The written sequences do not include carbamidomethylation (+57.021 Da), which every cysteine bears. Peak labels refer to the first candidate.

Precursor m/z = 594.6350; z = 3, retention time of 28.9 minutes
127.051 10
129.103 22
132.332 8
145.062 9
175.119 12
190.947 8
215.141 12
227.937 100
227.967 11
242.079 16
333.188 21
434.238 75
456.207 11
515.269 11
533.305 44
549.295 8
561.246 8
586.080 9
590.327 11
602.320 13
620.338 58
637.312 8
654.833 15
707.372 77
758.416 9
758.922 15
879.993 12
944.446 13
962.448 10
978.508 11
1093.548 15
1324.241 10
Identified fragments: 175.12 y1, 333.19 y3, 434.24 y4, 533.31 y5, 620.34 y6, 707.37 y7, 978.51 y10, 1093.55 y11, 654.83 y13++, 145.06 b2, 561.25 b6, 962.45 b10, 602.32 y6-H2O, 127.05 b2-H2O, 242.08 b3-H2O, 456.21 b5-H2O, 944.45 b10-H2O, 215.14 int TI
Assignment: GSDTISKN[Deamidated]GTLSSVTSAR
Confidence in the match: low
Other candidates: GSDTLSKN[Deamidated]GTLSSVTSAR, low
Measured neutral mass: 1780.883 Da

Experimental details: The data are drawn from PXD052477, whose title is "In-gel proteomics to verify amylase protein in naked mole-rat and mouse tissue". Species in the dataset: Mus musculus and Heterocephalus glaber. Enzymatic digestion was performed using trypsin. MS/MS on Orbitrap Exploris 480, fragmentation by HCD.